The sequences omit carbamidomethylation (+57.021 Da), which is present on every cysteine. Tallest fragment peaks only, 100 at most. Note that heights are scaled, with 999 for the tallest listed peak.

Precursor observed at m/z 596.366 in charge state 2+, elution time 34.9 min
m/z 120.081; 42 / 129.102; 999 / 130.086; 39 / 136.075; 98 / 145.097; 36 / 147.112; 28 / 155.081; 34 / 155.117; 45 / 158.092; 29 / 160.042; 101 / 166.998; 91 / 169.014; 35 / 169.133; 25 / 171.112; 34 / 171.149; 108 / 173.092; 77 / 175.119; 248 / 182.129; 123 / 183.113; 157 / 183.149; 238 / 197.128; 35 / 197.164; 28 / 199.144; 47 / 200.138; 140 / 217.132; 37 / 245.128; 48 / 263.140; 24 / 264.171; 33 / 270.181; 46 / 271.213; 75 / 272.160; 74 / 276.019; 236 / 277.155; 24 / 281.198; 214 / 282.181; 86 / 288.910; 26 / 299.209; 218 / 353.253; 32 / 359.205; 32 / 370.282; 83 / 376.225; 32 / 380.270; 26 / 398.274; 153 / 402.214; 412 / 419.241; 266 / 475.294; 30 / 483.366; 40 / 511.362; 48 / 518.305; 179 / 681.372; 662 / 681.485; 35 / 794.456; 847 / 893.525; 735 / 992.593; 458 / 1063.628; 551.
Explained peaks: 120.08 (imm(F)) | 136.08 (imm(Y)) | 158.09 (y1-NH3) | 169.13 (int(VP-CO)) | 171.11 (int(AV)) | 171.15 (int(VV-CO)) | 175.12 (y1) | 182.13 (b2-H2O) | 183.11 (b2-NH3) | 197.13 (int(VP)) | 199.14 (int(VV)) | 200.14 (b2) | 217.13 (int(PF-CO)) | 245.13 (int(PF)) | 263.14 (int(YV)) | 270.18 (int(AVV)) | 271.21 (a3) | 277.16 (int(IY)) | 281.20 (b3-H2O) | 282.18 (b3-NH3) | 299.21 (b3) | 370.28 (a4) | 376.23 (int(VIY)) | 380.27 (b4-H2O) | 398.27 (b4) | 402.21 (y3-NH3) | 419.24 (y3) | 475.29 (int(VVIY)) | 483.37 (a5) | 511.36 (b5) | 518.31 (y4) | 681.37 (y5) | 794.46 (y6) | 893.53 (y7) | 992.59 (y8) | 1063.63 (y9)
Assignment: KAVVIYVPFR
How sure: very high
Matched intensity: 74%
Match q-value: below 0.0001
Measured neutral mass: 1190.717 Da

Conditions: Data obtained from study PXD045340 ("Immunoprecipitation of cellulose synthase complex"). Sample species: Arabidopsis thaliana. The sample: material: seedlings; genotype: expressing LTi6b-GFP; treatment: control bait LTi6b-GFP; time: 10 days old; extract: GFP-Trap immunoprecipitation, on-bead trypsin digest. Proteins were cut into peptides with trypsin. Spectra from Q Exactive, fragmentation method HCD.